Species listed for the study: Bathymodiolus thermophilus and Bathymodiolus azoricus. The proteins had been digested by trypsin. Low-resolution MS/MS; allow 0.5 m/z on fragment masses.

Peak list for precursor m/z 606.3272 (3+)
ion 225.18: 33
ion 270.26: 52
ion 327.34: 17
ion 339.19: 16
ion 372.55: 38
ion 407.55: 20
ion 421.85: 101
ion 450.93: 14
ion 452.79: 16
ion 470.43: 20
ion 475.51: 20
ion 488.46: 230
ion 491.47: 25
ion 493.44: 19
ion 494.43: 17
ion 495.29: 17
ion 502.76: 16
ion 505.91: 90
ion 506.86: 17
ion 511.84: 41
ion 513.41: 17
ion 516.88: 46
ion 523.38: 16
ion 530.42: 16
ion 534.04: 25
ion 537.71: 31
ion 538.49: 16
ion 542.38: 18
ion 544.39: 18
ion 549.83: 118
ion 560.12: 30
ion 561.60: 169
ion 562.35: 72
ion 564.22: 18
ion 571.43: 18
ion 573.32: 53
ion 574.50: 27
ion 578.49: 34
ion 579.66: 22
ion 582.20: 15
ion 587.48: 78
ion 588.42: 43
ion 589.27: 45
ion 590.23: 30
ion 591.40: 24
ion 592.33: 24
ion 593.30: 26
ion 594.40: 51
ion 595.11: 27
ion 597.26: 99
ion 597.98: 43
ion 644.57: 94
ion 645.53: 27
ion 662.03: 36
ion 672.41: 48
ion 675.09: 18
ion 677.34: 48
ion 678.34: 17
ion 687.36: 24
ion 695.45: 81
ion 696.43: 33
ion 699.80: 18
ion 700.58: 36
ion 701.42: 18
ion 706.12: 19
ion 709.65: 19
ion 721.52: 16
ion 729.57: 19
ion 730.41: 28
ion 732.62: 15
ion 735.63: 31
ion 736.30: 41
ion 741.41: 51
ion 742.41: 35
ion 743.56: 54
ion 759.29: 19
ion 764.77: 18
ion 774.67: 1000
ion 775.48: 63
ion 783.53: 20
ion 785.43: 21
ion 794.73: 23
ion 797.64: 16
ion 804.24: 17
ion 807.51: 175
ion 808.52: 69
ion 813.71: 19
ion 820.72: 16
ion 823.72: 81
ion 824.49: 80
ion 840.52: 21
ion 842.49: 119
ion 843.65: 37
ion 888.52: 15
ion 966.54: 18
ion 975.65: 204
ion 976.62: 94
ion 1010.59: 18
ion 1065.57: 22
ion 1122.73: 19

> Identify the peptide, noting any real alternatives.
AVVPQSIM[+15.9949]PAYPWLTK 0.99

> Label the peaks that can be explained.
270.26 = b3, 421.85 = b8^2, 470.43 = b9^2, 488.46 = y8^2, 505.91 = b10^2, 561.60 = y9^2, 587.48 = b11^2, 644.57 = y5, 645.53 = y5 13C, 662.03 = y11^2, 695.45 = b7, 696.43 = b7 13C, 774.67 = y13^2, 785.43 = b14^2, 807.51 = y6, 808.52 = y6 13C, 823.72 = y14^2, 842.49 = b8, 843.65 = b8 13C, 975.65 = y8, 976.62 = y8 13C

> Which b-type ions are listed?
b3, b7, b8, b9, b10, b11 and b14.

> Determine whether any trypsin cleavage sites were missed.
There are none.